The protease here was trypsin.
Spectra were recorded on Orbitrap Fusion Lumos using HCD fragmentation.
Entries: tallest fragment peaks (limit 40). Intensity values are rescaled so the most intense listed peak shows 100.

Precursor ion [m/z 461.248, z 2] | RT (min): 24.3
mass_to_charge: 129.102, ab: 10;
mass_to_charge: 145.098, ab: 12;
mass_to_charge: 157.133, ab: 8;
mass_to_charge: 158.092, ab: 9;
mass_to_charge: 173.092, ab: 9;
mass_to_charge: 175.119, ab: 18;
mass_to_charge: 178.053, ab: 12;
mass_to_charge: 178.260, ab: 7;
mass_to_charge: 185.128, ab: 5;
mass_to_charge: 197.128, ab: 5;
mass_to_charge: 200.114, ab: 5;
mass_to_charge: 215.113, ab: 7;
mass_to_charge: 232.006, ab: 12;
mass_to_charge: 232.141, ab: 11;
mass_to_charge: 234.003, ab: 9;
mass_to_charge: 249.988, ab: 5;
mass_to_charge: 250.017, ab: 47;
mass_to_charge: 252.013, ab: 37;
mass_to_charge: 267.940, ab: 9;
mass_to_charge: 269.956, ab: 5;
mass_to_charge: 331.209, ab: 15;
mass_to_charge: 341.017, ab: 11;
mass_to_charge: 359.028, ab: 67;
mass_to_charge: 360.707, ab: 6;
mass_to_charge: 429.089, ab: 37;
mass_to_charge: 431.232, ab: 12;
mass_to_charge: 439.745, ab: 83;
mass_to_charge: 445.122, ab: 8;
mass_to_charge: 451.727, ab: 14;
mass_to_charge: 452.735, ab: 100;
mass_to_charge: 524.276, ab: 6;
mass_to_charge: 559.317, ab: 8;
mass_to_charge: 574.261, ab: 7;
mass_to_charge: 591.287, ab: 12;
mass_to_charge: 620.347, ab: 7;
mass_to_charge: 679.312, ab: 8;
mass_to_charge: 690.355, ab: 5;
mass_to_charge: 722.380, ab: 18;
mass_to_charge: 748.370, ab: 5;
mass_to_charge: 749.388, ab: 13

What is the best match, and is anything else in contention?
(+43.01)-RYVEVGR (high, 85%)

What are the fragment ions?
y1+ = 175.12, y2+ = 232.14, y3+ = 331.21, y5+ = 559.32, y6+ = 722.38, b1+ = 200.11, b4+ = 591.29, b5+ = 690.36, y1-NH3+ = 158.09, y2-NH3+ = 215.11, b4-NH3+ = 574.26, p-NH3++ = 452.74

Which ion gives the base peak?
The signal at m/z 452.735 corresponds to p-NH3++, namely the whole peptide after loss of ammonia.

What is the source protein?
Large ribosomal subunit protein eL14 (Rpl14, Q9CR57), residues 5 to 11 (other genes whose proteins hold it: 1).

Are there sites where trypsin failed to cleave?
The chain stayed uncut after R1, which makes 1.

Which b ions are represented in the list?
b1, b4 and b5.